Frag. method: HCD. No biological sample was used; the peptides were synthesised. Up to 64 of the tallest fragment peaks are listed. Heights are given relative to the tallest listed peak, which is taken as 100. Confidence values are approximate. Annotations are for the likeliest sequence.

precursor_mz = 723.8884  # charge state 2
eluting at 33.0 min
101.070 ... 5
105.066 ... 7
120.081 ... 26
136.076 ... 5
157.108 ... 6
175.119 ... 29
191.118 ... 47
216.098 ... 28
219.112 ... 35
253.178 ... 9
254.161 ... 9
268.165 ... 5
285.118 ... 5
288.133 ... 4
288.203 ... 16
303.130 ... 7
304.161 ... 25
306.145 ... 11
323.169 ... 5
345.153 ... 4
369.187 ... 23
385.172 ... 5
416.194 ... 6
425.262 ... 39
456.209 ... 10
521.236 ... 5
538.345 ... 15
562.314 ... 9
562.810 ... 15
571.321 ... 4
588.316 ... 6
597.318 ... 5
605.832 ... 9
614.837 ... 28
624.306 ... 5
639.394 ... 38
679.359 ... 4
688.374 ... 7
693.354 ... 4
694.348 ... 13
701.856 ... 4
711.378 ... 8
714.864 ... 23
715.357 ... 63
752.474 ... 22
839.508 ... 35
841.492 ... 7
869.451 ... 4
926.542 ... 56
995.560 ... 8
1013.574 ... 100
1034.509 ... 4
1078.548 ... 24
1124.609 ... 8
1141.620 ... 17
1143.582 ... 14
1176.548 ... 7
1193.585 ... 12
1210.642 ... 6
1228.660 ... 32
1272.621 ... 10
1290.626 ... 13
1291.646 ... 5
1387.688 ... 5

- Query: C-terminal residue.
  Residue: arginine (R).

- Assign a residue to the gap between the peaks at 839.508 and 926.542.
  The observed gap, 87.034, agrees with the residue mass of serine (S), 87.032.

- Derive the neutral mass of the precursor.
  It is 1445.762 Da, since (m/z − 1.00728) × 2 gives that value.

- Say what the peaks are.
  {"175.119": "y1 +R", "288.203": "y2 +I", "425.262": "y3 +H", "538.345": "y4 +I", "639.394": "y5 +T", "752.474": "y6 +L", "839.508": "y7 +S", "926.542": "y8 +S", "1013.574": "y9 +S", "571.321": "y10²⁺ +Q", "1228.660": "y11 +S", "614.837": "y11²⁺", "688.374": "y12²⁺ +F", "219.112": "b2 +AF", "306.145": "b3 +S", "521.236": "b5 +QS", "157.108": "y1-H2O", "995.560": "y9-H2O", "1124.609": "y10-NH3", "562.314": "y10-H2O²⁺", "562.810": "y10-NH3²⁺", "1210.642": "y11-H2O", "605.832": "y11-H2O²⁺", "679.359": "y12-H2O²⁺", "288.133": "b3-H2O", "416.194": "b4-H2O", "191.118": "a2", "216.098": "int. SQ", "285.118": "int. SQS-H2O", "303.130": "int. SQS", "101.070": "imm(Q)", "120.081": "imm(F)"}

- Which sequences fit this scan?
  AFSQSSSLTIHIR (prob. 0.99)

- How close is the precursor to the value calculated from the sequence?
  The mass error is -0.3 ppm, as the calculated m/z is 723.8886.

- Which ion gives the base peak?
  The signal at m/z 1013.574 corresponds to y9, namely the last 9 residues (SSSLTIHIR), charge 1+.